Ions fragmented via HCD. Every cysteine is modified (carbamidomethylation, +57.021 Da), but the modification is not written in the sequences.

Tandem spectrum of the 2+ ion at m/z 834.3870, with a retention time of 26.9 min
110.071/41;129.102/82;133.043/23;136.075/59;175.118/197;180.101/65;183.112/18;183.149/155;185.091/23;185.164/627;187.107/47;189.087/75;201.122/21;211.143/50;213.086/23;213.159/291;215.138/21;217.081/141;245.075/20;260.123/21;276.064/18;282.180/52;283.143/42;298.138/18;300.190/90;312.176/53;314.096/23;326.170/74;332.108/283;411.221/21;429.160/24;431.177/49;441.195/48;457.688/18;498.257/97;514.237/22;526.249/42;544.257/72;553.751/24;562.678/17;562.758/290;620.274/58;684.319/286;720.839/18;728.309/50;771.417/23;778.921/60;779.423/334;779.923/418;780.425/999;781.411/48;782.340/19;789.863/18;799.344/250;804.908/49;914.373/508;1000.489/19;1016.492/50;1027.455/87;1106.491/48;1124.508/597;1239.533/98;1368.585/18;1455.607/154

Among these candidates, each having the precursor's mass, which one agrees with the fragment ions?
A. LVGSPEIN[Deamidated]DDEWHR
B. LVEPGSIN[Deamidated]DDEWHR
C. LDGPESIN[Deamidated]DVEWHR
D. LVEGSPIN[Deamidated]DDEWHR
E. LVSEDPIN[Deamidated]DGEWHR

Candidate E: LVSEDPIN[Deamidated]DGEWHR. b and y ion matches: 6 for A, 6 for B, 3 for C, 6 for D and 19 for E.

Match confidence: 99%
Marked peaks: imm(H) = 110.07, y1 = 175.12, internal PI-CO = 183.15, internal DP-CO = 185.09, a2 = 185.16, internal VS = 187.11, internal SE-CO = 189.09, internal PI = 211.14, internal DP = 213.09, b2 = 213.16, internal SE = 217.08, internal ED = 245.08, b3-H2O = 282.18, b3 = 300.19, y2 = 312.18, internal SED-H2O = 314.10, internal DPI = 326.17, internal SED = 332.11, b4-H2O = 411.22, internal SEDP = 429.16, internal VSED = 431.18, internal DPIN[Deamidated] = 441.20, y7^2 = 457.69, y3 = 498.26, y8^2 = 514.24, b5-H2O = 526.25, b5 = 544.26, y9-H2O^2 = 553.75, y9^2 = 562.76, y10^2 = 620.27, y5 = 684.32, y12^2 = 728.31, y6 = 799.34, y7 = 914.37, y8 = 1027.46, y9-H2O = 1106.49, y9 = 1124.51, y10 = 1239.53, y11 = 1368.59, y12 = 1455.61